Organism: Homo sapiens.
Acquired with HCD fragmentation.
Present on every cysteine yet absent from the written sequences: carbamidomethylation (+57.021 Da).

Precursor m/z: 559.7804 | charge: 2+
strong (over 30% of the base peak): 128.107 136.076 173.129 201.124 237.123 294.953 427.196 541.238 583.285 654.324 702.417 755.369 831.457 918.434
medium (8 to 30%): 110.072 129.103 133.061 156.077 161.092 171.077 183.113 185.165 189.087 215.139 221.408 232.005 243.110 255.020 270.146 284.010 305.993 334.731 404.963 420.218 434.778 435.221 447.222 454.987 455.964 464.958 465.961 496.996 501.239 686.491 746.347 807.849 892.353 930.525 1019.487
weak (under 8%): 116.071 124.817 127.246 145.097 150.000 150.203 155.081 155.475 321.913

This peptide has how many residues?
It contains 10 residues.

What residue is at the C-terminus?
Histidine, symbol H.

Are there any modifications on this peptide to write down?
No modifications to list.

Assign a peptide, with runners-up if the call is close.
{"VTYTINPSSH": 0.99}

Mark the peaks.
156.077 y1 | 243.110 y2 | 427.196 y4 | 541.238 y5 | 654.324 y6 | 755.369 y7 | 918.434 y8 | 1019.487 y9 | 201.124 b2 | 501.239 y9-H2O++ | 183.113 b2-H2O | 447.222 b4-H2O | 173.129 a2 | 215.139 int. TI | 110.072 imm H | 136.076 imm Y

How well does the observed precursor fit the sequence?
The calculated m/z comes out at 559.7775, for an error of +5.2 ppm.

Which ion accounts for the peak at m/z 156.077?
The m/z 156.077 peak is y1, meaning the last residue (H), charge 1+.

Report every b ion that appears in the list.
b2.